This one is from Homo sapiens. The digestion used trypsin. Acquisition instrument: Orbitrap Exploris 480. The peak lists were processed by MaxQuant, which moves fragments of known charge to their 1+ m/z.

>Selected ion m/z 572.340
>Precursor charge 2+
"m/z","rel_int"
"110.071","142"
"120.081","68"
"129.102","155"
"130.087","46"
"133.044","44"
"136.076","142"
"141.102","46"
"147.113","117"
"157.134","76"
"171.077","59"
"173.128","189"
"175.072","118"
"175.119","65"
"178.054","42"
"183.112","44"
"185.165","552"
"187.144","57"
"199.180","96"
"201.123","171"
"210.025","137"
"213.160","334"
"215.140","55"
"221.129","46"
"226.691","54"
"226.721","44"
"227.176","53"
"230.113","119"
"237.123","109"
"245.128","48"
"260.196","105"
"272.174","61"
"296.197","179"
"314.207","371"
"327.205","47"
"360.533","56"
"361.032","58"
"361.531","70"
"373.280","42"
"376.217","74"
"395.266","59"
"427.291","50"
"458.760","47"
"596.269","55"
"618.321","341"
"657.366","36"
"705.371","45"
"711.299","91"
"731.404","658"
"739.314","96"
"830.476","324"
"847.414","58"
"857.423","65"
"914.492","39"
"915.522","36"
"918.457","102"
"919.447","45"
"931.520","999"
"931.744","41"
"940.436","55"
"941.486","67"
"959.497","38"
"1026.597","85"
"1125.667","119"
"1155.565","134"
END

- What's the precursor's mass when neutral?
  1142.665 Da, calculated as (m/z − 1.00728) × 2.

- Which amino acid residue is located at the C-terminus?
  That is lysine (K).

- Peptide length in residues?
  10 residues in total.

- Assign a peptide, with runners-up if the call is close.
  1) VLTVINQTQK, secure

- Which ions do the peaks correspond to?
  931.52  y8
731.40  y6
185.17  a2
314.21  b3
618.32  y5
213.16  b2
830.48  y7
173.13  int(TV-CO)
296.20  b3-H2O
201.12  int(TV)
129.10  y1-H2O
230.11  int(QT)
147.11  y1
1026.60  y9-H2O
376.22  y3
395.27  b4-H2O
187.14  int(LT-CO)
215.14  int(LT)
427.29  int(LTVI)
327.21  int(VIN)
130.09  y1-NH3
183.11  int(TV-H2O)
914.49  y8-NH3

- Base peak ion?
  m/z 931.520 = y8; the last 8 residues (TVINQTQK), charge 1+.